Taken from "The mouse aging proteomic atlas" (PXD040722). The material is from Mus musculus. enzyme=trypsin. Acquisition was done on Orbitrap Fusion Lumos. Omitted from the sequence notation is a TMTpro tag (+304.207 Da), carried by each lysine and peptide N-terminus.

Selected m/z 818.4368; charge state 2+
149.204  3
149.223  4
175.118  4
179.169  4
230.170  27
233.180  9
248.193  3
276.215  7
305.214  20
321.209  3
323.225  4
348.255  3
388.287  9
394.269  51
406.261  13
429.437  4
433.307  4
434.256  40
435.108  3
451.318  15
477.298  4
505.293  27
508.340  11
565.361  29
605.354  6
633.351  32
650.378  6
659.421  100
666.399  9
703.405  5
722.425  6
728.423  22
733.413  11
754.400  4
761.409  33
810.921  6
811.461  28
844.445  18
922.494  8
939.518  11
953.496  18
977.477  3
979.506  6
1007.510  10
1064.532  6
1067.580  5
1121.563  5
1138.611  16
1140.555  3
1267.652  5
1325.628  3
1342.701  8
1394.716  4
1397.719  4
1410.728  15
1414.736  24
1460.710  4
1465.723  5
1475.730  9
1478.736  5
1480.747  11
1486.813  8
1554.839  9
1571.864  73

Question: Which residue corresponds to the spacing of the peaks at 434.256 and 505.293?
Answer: Gap: 71.037 | Match: alanine (A) | Residue mass: 71.037

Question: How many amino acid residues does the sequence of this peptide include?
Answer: Its length is 9 residues.

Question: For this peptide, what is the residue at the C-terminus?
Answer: The residue is lysine (K).

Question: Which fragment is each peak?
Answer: [(451.318, "y1"), (508.340, "y2"), (565.361, "y3"), (728.423, "y4"), (434.256, "b1"), (505.293, "b2"), (633.351, "b3"), (761.409, "b4"), (433.307, "y1-H2O"), (811.461, "y5-CH4SO"), (939.518, "y6-CH4SO"), (1067.580, "y7-CH4SO"), (1138.611, "y8-CH4SO"), (844.445, "b5-CH4SO"), (1007.510, "b6-CH4SO"), (1064.532, "b7-CH4SO"), (406.261, "a1"), (477.298, "a2"), (605.354, "a3"), (733.413, "a4"), (305.214, "cleaved tag")]

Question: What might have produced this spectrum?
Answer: EAQQM(ox)YGGK
ID confidence: high
Close rivals: n/a

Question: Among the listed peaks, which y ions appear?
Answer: y1, y2, y3 and y4.

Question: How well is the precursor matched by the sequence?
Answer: The error is +0.4 ppm relative to the theoretical m/z of 818.4364.